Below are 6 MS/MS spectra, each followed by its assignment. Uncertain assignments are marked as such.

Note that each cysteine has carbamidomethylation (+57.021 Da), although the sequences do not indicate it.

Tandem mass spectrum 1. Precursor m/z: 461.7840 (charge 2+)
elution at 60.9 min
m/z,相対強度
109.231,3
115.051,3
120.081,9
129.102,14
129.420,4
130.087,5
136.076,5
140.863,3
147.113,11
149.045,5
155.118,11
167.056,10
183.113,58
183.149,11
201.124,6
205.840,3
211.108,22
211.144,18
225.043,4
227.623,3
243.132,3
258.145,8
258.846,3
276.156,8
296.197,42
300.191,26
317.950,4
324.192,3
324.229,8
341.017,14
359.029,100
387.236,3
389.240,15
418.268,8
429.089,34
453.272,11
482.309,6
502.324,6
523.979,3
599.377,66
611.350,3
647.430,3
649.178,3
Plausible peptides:
1) [-17.0265]-QIVPLLEK - 0.50
2) [-17.0265]-QLVPILEK - 0.50
The I/L forms fit the peaks equally well.
Observed mass: 921.553 Da
Peak annotations, taking the likeliest candidate: 599.38: y5, 296.20: a3, 300.19: y5++, 389.24: y3, 129.10: y1-H2O, 147.11: y1, 453.27: parent-NH3++, 258.15: y2-H2O, 324.23: internal-PLL, 276.16: y2, 502.32: y4, 130.09: y1-NH3, 324.19: b3

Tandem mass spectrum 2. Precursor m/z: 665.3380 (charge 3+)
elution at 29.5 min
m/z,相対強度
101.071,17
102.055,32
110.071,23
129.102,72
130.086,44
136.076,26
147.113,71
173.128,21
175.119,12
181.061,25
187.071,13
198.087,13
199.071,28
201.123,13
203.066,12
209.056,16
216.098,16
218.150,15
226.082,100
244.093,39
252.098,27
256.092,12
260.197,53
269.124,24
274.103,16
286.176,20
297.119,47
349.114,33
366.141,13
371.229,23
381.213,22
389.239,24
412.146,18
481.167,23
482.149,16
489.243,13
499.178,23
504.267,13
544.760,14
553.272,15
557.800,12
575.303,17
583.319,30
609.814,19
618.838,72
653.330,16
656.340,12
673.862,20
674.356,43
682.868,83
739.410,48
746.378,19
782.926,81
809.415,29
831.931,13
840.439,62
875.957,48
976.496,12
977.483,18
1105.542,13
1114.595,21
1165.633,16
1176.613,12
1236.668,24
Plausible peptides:
1) ENADSLQASLRPHADELK - 0.99
Formula: C83H136N26O31
Calculated monoisotopic mass: 1992.9865 Da
Cleavages seen: 13 of 17
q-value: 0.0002
Source protein: Apolipoprotein A-IV (APOA4, P06727)
Observed mass: 1992.992 Da
Peak annotations: 226.08: b2-H2O, 682.87: y12++, 782.93: y14++, 129.10: y1-H2O, 618.84: y11++, 147.11: y1, 840.44: y15++, 260.20: y2, 739.41: y13++, 875.96: y16++, 297.12: b3-H2O, 130.09: y1-NH3, 674.36: y12-NH3++, 244.09: b2, 102.06: a1, 583.32: y10++, 809.42: y7, 389.24: y3, 1236.67: y11, 499.18: b5-H2O, 371.23: y3-H2O, 110.07: immonium H, 173.13: internal-SL-CO, 673.86: y12-H2O++, 412.15: b4-H2O, 101.07: immonium Q, 575.30: y5, 1165.63: y10, 216.10: a2, 274.10: internal-ADS, 187.07: internal-AD, 831.93: y15-NH3++, 504.27: y4, 201.12: internal-SL, 256.09: internal-ADS-H2O, 203.07: internal-DS

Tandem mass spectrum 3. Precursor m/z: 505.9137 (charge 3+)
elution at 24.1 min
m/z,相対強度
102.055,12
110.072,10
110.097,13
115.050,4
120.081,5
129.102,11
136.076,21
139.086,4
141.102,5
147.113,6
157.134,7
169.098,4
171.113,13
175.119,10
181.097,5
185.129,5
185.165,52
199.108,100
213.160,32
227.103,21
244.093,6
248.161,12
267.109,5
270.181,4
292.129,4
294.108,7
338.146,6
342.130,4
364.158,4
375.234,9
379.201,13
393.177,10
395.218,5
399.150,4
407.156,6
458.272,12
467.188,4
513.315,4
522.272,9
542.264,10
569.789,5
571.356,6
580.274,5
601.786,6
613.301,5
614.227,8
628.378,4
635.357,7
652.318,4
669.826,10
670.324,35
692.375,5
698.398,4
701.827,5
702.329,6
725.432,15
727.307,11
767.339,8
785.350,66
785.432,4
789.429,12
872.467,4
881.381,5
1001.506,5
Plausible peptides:
1) IAEHEM[+15.9949]PGLM[+15.9949]SLR - 0.99
Formula: C63H106N18O21S2
Calculated monoisotopic mass: 1514.7221 Da
Cleavages seen: 10 of 12
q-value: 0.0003
Source protein: Adenosylhomocysteinase (ahcY, P9WGV3)
Observed mass: 1514.719 Da
Peak annotations: 725.43: y7-CH4SO, 102.06: immonium E, 789.43: y7, 458.27: y4-CH4SO, 727.31: b6, 175.12: y1, 669.83: y12-CH4SO++, 110.07: immonium H, 375.23: y3, 522.27: y4, 635.36: y5, 157.13: a2, 601.79: y10++, 571.36: y5-CH4SO, 702.33: y12++ M+1, 692.38: y6, 881.38: b8, 569.79: y10-CH4SO++, 701.83: y12++, 395.22: y7++, 580.27: b5, 185.13: b2, 1001.51: y9-CH4SO, 628.38: y6-CH4SO, 872.47: y8-CH4SO, 364.16: b6++

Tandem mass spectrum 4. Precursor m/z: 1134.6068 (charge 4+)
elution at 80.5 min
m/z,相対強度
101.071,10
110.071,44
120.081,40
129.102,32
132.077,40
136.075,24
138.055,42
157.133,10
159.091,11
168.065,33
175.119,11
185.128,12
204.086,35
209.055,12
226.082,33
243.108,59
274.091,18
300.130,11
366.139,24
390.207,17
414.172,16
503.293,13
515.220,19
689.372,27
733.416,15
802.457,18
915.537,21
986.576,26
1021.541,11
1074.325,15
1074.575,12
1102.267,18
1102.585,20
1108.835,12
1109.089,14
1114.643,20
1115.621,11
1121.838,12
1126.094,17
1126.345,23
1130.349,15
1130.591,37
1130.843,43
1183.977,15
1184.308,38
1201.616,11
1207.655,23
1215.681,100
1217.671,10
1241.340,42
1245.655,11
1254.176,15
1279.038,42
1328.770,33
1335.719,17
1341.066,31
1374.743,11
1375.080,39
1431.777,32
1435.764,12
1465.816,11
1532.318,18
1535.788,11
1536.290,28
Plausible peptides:
1) NQGNTWLTAFVLKTFAQARAYIFIDEAHITQALIWLSQR - 0.99
Formula: C211H320N56O56
Calculated monoisotopic mass: 4534.3914 Da
Cleavages seen: 22 of 38
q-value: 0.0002
Source protein: Alpha-2-macroglobulin (A2M, P01023)
Observed mass: 4534.398 Da
Peak annotations: 1215.68: y10, 243.11: b2, 110.07: immonium H, 1130.84: parent-NH3++++ M+2, 1241.34: y32+++, 1279.04: y33+++, 120.08: immonium F, 1375.08: y35+++ M+1, 1184.31: y30+++ M+1, 1130.59: parent-NH3++++ M+1, 226.08: b2-NH3, 1328.77: y11, 1431.78: y37+++, 1341.07: y34+++, 1536.29: b27++ M+1, 689.37: y5, 986.58: y8, 136.08: immonium Y, 1207.66: y31+++, 915.54: y7, 1114.64: y9, 515.22: b5, 802.46: y6, 390.21: y3, 414.17: b4, 733.42: y12++, 1183.98: y30+++, 1130.35: parent-NH3++++, 503.29: y4, 185.13: internal-AL, 1074.58: b19++, 1435.76: b25++, 1021.54: y26+++, 159.09: immonium W, 1535.79: b27++, 300.13: b3, 175.12: y1, 1465.82: y12, 1374.74: y35+++, 101.07: immonium Q, 157.13: internal-AL-CO

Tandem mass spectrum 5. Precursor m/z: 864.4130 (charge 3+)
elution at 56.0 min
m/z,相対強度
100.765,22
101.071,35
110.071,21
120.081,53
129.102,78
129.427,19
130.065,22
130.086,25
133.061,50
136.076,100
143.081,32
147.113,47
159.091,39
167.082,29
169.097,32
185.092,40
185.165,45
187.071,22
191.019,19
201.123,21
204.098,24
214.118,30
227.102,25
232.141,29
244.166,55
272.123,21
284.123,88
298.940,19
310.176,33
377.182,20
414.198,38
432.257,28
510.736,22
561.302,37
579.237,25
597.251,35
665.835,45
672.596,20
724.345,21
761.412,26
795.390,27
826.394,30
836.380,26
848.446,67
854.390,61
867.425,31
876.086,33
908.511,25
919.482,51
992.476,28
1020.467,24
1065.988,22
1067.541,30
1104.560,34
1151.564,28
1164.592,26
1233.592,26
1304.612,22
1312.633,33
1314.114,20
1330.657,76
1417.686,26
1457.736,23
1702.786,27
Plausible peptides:
1) AAAAELADWM[+15.9949]QSPEGQASSLESIGR - 0.90
Formula: C108H171N31O41S
Calculated monoisotopic mass: 2590.1969 Da
Cleavages seen: 13 of 24
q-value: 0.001
Source protein: Polyketide synthase Pks13 (pks13, I6X8D2)
Observed mass: 2590.217 Da
Peak annotations: 284.12: internal-PEG, 1330.66: y13, 848.45: y8, 919.48: y9, 665.84: y13++, 159.09: immonium W, 414.20: b5, 561.30: y5, 101.07: immonium Q, 1104.56: y11, 1312.63: y13-H2O, 143.08: b2, 214.12: b3, 232.14: y2, 432.26: y4, 1417.69: y14, 761.41: y7, 1233.59: y12, 272.12: internal-AAE

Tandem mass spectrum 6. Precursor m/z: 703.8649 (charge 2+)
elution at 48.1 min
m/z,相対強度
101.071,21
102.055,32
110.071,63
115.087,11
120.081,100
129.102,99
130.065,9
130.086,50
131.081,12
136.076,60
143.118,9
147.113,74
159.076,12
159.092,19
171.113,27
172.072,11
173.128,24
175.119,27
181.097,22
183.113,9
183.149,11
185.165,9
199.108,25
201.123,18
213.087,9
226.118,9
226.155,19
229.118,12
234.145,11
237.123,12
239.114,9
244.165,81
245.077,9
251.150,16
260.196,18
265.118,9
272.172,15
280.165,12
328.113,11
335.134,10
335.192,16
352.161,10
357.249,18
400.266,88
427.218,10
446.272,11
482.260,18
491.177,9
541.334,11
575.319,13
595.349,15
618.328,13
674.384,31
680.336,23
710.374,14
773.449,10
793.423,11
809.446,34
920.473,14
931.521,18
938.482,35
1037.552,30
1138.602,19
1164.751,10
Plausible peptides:
1) GNPTVEVDLFTSK - 0.99
Formula: C62H99N15O22
Calculated monoisotopic mass: 1405.7089 Da
Cleavages seen: 11 of 12
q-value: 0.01
Source protein: Alpha-enolase (ENO1, P06733)
Observed mass: 1405.715 Da
Peak annotations: 120.08: immonium F, 129.10: y1-H2O, 147.11: y1, 130.09: y1-NH3, 938.48: y8, 809.45: y7, 102.06: immonium E, 1037.55: y9, 1138.60: y10, 482.26: y4, 335.19: y3, 595.35: y5, 710.37: y6, 920.47: y8-H2O, 618.33: y11++, 234.15: y2, 172.07: b2, 427.22: internal-PTVE, 352.16: b4-H2O

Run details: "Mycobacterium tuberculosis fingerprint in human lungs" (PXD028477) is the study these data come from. Species in the dataset: Homo sapiens and Mycobacterium tuberculosis H37Rv. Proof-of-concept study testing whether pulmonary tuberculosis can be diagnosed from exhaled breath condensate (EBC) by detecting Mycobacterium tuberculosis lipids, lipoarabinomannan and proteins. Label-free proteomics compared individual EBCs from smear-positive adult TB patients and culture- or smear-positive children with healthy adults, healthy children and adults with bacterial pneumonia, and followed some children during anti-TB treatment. Cleavage enzyme: trypsin. Tandem mass spectra were obtained on Q Exactive HF-X.